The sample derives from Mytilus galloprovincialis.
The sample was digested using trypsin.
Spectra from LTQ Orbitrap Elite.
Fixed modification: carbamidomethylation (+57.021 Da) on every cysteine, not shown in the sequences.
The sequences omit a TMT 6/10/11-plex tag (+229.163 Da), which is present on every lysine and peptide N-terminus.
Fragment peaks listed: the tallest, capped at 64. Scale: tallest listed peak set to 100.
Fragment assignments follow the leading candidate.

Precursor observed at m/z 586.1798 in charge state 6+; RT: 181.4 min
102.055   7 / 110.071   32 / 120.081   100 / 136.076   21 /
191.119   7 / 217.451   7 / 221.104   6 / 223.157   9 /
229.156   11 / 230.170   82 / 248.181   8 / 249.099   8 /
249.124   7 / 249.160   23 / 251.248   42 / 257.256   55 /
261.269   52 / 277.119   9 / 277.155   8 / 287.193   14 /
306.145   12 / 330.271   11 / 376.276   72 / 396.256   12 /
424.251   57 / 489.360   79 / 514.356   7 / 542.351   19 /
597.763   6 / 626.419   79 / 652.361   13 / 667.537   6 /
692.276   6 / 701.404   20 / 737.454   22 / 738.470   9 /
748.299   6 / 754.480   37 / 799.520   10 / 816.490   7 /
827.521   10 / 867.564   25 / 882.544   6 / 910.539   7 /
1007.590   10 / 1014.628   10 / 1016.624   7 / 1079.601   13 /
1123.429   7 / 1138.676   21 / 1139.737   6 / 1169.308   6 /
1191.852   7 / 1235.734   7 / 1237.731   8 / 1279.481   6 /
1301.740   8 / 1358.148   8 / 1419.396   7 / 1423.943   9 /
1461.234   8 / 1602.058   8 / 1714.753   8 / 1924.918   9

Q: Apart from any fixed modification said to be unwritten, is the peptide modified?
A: No.

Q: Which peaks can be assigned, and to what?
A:
| m/z | ion |
|---|---|
| 120.081 | immonium F |
| 230.170 | whole tag |
| 626.419 | y3 |
| 489.360 | y2 |
| 376.276 | y1 |
| 424.251 | b2 |
| 754.480 | y4 |
| 110.071 | immonium H |
| 867.564 | y5 |
| 737.454 | y4-NH3 |
| 701.404 | int. DKLD |
| 542.351 | int. PSK |
| 287.193 | b1 |
| 652.361 | b4 |
| 396.256 | a2 |
| 306.145 | int. SAF |
| 1014.628 | y6 |
| 827.521 | int. PSKITA |
| 277.119 | int. FE |
| 1301.740 | y9 |
| 1237.731 | b7 |
| 249.124 | int. FE-CO |
| 102.055 | immonium E |

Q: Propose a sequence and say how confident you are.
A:
  GHLDKLDPSKITAFESAFLQHIK: 99%

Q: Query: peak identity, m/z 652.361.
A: m/z 652.361 is b4: the first 4 residues (GHLD), charge 1+.